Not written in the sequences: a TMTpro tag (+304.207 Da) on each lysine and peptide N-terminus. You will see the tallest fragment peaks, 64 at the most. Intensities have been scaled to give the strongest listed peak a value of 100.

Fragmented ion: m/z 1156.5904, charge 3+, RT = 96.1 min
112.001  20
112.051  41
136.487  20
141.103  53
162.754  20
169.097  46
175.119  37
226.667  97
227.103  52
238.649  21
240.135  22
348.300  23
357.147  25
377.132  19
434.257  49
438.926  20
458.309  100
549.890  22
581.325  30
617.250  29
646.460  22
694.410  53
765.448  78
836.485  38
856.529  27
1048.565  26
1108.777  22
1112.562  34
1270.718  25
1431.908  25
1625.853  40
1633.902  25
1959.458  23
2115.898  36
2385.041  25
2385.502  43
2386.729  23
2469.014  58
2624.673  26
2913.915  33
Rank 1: EFLAAM[+15.9949]EPEPAPAPAPEEWLDILGN[+0.9840]GLLR (90%)
Formula: C152[13C]7H244N34[15N]2O48S | Precursor mass error: -4.6 ppm | Matched intensity: 39% | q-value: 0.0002 | From protein: Peptidyl-prolyl cis-trans isomerase FKBP8 (FKBP8, Q14318) | Taxon: Homo sapiens | Order not shown by the fragments: M6-E7, P8-A15, P16-E18, W19-D21, I22-N25, G26-L28
Fragment assignments: 175.119 [y1] | 240.135 [internal-APA] | 434.257 [b1] | 458.309 [y4] | 581.325 [b2] | 694.410 [b3] | 765.448 [b4] | 836.485 [b5] | 856.529 [y8] | 1048.565 [b7-CH4SO] | 1112.562 [b7] | 1270.718 [y11] | 1625.853 [y14]

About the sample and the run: Taxon: Homo sapiens. Conditions of this sample: strain: LNCaP; material: nuclear lysate. Digestion enzyme: trypsin. Recorded with HCD fragmentation (instrument: Orbitrap Exploris 480).